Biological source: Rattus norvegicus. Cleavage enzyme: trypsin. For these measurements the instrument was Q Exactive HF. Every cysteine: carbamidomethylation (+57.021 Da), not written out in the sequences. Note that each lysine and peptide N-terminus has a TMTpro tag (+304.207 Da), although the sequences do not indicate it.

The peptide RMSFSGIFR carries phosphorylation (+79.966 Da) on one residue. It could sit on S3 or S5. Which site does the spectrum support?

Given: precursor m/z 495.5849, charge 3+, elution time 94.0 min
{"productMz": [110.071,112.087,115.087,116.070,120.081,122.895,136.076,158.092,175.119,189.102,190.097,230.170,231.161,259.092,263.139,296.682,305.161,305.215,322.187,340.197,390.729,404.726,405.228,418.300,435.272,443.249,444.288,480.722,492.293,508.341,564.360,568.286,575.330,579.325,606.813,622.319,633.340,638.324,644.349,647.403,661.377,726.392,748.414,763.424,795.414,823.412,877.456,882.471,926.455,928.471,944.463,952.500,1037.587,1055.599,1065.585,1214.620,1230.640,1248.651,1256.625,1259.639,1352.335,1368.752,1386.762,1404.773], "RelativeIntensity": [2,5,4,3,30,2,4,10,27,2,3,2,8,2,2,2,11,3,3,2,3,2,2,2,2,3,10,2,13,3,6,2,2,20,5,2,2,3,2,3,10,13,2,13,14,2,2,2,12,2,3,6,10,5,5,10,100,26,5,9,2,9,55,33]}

The site is S3, and the peptide is written RMS[Phospho]FSGIFR. Fits S3, not S5: y5 at 579.325 and y6 at 726.392.

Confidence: almost certain, 99%
Peak annotations: 112.087: imm. R-NH3, 120.081: imm. F, 158.092: y1-NH3, 175.119: y1, 231.161: b1²⁺, 296.682: b2²⁺, 305.161: y2-NH3, 305.215: tag ion, 322.187: y2, 404.726: b4-H3PO4²⁺, 405.228: b4-H3PO4²⁺ isotope, 435.272: y3, 492.293: y4, 564.360: a2, 575.330: b2-NH3, 579.325: y5, 661.377: b3-H3PO4, 726.392: y6, 795.414: y7-H3PO4, 926.455: y8-H3PO4, 952.500: b6-H3PO4, 1065.585: b7-H3PO4